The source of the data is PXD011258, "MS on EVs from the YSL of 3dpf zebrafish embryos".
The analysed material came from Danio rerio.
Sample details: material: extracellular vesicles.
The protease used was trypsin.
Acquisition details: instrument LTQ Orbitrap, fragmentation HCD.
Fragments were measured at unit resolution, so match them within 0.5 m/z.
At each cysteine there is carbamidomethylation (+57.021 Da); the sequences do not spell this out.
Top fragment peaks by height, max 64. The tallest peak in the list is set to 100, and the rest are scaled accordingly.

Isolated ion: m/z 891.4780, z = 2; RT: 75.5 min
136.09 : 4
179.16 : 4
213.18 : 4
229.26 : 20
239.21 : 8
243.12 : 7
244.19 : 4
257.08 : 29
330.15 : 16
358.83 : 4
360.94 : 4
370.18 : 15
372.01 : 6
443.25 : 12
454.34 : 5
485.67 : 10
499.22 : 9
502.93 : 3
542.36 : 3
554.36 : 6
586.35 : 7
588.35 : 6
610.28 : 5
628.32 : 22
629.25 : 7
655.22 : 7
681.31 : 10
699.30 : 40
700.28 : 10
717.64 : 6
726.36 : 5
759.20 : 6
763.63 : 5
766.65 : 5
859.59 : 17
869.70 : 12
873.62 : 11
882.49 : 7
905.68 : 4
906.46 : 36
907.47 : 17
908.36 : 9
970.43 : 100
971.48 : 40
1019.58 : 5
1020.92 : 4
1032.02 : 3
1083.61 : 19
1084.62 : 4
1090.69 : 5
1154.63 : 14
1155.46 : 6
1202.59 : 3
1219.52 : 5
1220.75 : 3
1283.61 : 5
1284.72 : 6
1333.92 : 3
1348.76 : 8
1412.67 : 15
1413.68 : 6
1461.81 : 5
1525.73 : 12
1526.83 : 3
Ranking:
  [Acetyl]-TIIEEAIPM[Oxidation]ATGPKPR (0.85)
PTMs: acetylation on the N-terminus and oxidation on M9
Molecular formula: C78H132N20O25S
Theoretical neutral mass: 1780.9393 Da
Error: +1.2 ppm
Explained intensity: 60%
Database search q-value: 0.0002
Order taken from the database: T1-I2, P8-M9, G12-R16
Assigned peaks: y5 at 554.36 | y6 at 655.22 | y7 at 726.36 | y9 at 970.43 | y9++ at 485.67 | y10 at 1083.61 | y10++ at 542.36 | y11 at 1154.63 | y12 at 1283.61 | y13 at 1412.67 | y14 at 1525.73 | b2 at 257.08 | b3 at 370.18 | b4 at 499.22 | b5 at 628.32 | b6 at 699.30 | b2-H2O at 239.21 | b5-H2O at 610.28 | b6-H2O at 681.31 | precursor-H2O++ at 882.49 | b5 M+1 at 629.25 | b6 M+1 at 700.28 | y9 M+1 at 971.48 | y10 M+1 at 1084.62 | y11 M+1 at 1155.46 | y13 M+1 at 1413.68 | y14 M+1 at 1526.83